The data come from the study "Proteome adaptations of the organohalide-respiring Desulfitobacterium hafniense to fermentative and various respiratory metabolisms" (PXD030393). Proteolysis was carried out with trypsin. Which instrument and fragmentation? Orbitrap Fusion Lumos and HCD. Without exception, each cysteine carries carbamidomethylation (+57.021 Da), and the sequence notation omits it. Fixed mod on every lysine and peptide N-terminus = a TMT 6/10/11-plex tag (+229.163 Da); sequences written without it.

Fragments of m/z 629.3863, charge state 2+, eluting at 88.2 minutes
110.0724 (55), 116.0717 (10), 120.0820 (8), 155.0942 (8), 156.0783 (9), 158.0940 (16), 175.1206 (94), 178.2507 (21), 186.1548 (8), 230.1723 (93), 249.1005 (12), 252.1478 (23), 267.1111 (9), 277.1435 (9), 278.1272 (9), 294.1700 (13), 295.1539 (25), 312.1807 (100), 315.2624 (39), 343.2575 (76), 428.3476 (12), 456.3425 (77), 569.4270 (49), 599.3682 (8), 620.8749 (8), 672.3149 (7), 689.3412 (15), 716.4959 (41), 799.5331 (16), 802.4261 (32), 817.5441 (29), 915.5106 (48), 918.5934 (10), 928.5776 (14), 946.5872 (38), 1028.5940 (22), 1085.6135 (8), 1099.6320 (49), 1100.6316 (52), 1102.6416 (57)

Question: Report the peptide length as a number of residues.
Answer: It contains 8 residues.

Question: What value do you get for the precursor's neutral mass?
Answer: A neutral mass of 1256.758 Da follows from (m/z − 1.00728) × 2.

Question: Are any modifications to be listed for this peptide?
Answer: Negative.

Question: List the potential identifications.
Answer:
- LIIFTEHR	99%

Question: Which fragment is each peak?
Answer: 110.07 Imm-H; 120.08 Imm-F; 158.09 y1-NH3; 175.12 y1; 230.17 tag ion; 249.10 internal EH-H2O; 267.11 internal EH; 294.17 y2-H2O; 295.15 y2-NH3; 312.18 y2; 315.26 a1; 343.26 b1; 428.35 a2; 456.34 b2; 569.43 b3; 620.87 precursor-NH3 2+; 672.31 y5-NH3; 689.34 y5; 716.50 b4; 799.53 b5-H2O; 802.43 y6; 817.54 b5; 915.51 y7; 918.59 a6; 928.58 b6-H2O; 946.59 b6